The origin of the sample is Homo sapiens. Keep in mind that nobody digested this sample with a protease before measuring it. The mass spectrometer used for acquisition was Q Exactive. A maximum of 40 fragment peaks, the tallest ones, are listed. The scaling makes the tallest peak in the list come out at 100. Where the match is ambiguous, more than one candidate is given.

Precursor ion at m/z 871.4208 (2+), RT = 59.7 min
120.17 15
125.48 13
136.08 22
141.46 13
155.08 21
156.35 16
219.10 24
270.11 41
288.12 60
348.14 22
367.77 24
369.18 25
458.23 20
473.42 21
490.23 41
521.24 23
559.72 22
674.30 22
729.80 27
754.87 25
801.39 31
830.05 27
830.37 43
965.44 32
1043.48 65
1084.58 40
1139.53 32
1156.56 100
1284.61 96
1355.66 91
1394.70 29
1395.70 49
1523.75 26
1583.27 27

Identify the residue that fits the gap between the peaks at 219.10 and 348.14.
Gap of 129.04 observed, consistent with residue mass 129.04 for glutamate (E).

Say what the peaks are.
219.10 is y2 +AE; 348.14 is y3 +E; 1043.48 is y8; 1156.56 is y9 +I; 1284.61 is y10 +Q; 1355.66 is y11 +A; 288.12 is b3 +ADT; 458.23 is b5 +VA; 1084.58 is b10; 1394.70 is b12 +FY; 1523.75 is b13 +E; 1139.53 is y9-NH3; 270.11 is b3-H2O; 369.18 is b4-H2O; 136.08 is imm(Y); 1395.70 is b12 M+1

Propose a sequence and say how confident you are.
ADTVAQITQRFYEAE 0.99

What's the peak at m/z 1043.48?
Peak at m/z 1043.48, assigned y8: the last 8 residues (TQRFYEAE), charge 1+.